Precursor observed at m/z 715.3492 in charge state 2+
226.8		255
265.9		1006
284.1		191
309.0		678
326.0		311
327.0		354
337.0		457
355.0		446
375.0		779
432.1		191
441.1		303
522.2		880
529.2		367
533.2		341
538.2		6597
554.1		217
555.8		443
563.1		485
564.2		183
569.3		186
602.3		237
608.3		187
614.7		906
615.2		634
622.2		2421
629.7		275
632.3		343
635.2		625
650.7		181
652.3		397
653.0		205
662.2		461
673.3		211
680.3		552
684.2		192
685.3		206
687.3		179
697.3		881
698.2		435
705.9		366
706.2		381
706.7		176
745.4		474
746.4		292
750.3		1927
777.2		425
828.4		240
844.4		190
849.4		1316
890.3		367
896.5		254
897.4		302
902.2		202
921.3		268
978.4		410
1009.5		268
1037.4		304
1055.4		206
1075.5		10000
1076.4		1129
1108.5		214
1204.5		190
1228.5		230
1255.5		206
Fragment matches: 375.0: y3 +AER | 522.2: y4 +F | 635.2: y5 +L | 750.3: y6 +D | 849.4: y7 +V | 978.4: y8 +E | 1075.5: y9 +P | 538.2: y9++ | 622.2: y11++ +PA | 284.1: b3 +EGP | 355.0: b4 +A | 680.3: b7 +PEV | 1055.4: b10 +DLF | 1255.5: b12 +AE | 337.0: b4-H2O | 563.1: b6-H2O | 662.2: b7-H2O | 777.2: b8-H2O | 890.3: b9-H2O | 1037.4: b10-H2O | 1108.5: b11-H2O | 706.2: parent-H2O++ | 1076.4: y9 isotope
Interpretation: EGPAPEVDLFAER
Assignment confidence: secure
Mods: none
Share of listed intensity explained: 69%
Order not shown by the fragments: E1-G2, A11-E12

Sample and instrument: The analysed material came from Rhizobium cf. leguminosarum. Experimental condition: material: whole cell lysate; treatment: sulfoquinovose. Protease: trypsin. The instrument in this experiment was LTQ Orbitrap Elite; ions were fragmented by CID. Fragments were measured at unit resolution, so match them within 0.5 m/z.